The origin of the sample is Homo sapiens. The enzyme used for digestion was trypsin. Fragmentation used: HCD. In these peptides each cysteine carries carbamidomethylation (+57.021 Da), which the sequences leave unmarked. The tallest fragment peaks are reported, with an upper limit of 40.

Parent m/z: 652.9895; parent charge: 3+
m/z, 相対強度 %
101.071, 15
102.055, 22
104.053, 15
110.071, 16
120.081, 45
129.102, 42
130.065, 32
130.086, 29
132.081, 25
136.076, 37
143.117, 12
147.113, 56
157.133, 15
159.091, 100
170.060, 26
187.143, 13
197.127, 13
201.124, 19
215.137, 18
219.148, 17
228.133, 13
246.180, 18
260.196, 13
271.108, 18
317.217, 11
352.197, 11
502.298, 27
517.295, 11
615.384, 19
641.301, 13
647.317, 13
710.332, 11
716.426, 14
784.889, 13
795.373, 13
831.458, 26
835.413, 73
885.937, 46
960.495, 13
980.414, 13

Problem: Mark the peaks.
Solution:
147.113: y1
246.180: y2
317.217: y3
502.298: y5
615.384: y6
716.426: y7
831.458: y8
960.495: y9
784.889: y14 2+
835.413: y15 2+
885.937: y16 2+
795.373: b6
129.102: y1-H2O
130.086: y1-NH3
980.414: b8-NH3
647.317: p-NH3 3+
187.143: internal TI-CO
197.127: internal TI-H2O
215.137: internal TI
228.133: internal IN
102.055: immonium E
104.053: immonium M
136.076: immonium Y
159.091: immonium W

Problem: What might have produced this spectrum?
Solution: WTTYRSMAEDTINAAVK
Est. probability: 0.99
Close rivals: none

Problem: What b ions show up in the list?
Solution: b6.